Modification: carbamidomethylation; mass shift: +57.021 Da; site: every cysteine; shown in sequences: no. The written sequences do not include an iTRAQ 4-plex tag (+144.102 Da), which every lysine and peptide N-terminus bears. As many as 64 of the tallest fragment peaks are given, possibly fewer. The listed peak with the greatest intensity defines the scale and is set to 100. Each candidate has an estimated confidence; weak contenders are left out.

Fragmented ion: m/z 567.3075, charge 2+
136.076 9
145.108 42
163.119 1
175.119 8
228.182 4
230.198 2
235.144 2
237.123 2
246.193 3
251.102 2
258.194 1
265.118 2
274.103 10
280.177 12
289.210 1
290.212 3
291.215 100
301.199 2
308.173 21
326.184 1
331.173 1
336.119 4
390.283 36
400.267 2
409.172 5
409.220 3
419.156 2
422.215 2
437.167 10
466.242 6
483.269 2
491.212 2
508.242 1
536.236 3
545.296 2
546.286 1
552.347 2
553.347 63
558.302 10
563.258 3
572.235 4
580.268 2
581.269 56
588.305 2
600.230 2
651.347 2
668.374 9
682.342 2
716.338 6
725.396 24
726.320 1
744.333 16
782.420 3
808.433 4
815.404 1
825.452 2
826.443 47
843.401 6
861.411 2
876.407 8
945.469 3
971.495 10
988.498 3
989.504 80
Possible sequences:
1. YTGDYVK (prob. 99%)
Chemical formula: C47[13C]6H80N10[15N]2O15
Source protein: Radial spoke head 1 homolog (Rsph1, Q8VIG3)
Residues: 67-73
Protein's organism: Mus musculus
Observed mass: 1132.600 Da
Residues whose order the peaks leave open: none
Annotation: 136.076 (immonium Y) | 145.108 (cleaved tag) | 274.103 (internal TGD) | 280.177 (a1) | 291.215 (y1) | 308.173 (b1) | 336.119 (internal GDY) | 390.283 (y2) | 409.220 (b2) | 437.167 (internal TGDY) | 466.242 (b3) | 553.347 (y3) | 558.302 (parent-H2O(2+)) | 563.258 (b4-H2O) | 581.269 (b4) | 651.347 (y4-NH3) | 668.374 (y4) | 716.338 (a5) | 725.396 (y5) | 726.320 (b5-H2O) | 744.333 (b5) | 808.433 (y6-H2O) | 815.404 (a6) | 826.443 (y6) | 843.401 (b6)

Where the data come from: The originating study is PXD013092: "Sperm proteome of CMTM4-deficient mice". The sample analysed here came from Mus musculus. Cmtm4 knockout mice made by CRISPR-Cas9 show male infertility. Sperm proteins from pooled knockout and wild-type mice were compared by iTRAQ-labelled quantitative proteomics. The sample: material: sperm; itraq mix: Cmtm4 knockout and wild type. Protein digestion was performed with trypsin. These spectra were measured on Q Exactive.